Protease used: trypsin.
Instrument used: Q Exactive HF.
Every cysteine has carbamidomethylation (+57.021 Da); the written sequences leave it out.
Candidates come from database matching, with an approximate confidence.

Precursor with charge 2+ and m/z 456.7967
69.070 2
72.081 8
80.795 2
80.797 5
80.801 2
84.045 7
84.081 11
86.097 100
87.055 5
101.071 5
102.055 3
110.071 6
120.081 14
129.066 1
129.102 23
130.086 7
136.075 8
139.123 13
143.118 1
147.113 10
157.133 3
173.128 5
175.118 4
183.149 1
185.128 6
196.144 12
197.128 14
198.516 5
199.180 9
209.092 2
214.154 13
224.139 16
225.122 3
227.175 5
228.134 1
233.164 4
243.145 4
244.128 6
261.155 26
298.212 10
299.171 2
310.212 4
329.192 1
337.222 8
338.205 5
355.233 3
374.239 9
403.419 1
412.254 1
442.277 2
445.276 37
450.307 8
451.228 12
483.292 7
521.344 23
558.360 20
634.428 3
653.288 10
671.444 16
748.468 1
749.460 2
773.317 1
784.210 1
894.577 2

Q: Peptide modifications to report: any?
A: No.

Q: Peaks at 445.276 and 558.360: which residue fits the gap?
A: A residue mass of 113.084, that of leucine or isoleucine (L/I), matches the observed gap of 113.084.

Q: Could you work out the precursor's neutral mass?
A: 911.579 Da = 2 × (m/z − 1.00728).

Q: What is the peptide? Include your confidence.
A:
1. QLIIAINK, probability 0.99

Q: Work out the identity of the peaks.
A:
ion	m/z
immonium L/I	86.097
y_4	445.276
y_2	261.155
y_1-H2O	129.102
b_5-H2O	521.344
y_5	558.360
y_6	671.444
b_2-H2O	224.139
a_2	214.154
immonium K-NH3	84.081
y_1	147.113
int IIA	298.212
y_3	374.239
int LI-CO	199.180
b_3-H2O	337.222
b_4-H2O	450.307
y_1-NH3	130.086
immonium Q-NH3	84.045
int IA	185.128
y_2-NH3	244.128
b_3-NH3	338.205
a_1	101.071
immonium N	87.055
int LI	227.175
y_2-H2O	243.145
b_2-NH3	225.122
int IA-CO	157.133
b_6-H2O	634.428
b_3	355.233
int AIN	299.171
b_7-NH3	749.460
int IN	228.134
int IAIN	412.254
b_7-H2O	748.468

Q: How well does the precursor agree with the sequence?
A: The theoretical value, m/z 456.7975, yields a relative error of -1.7 ppm.

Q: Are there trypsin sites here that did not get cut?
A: No missed sites.

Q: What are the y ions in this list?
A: y1, y2, y3, y4, y5 and y6.

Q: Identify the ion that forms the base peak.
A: m/z 86.097: immonium L/I, the immonium ion of leucine or isoleucine.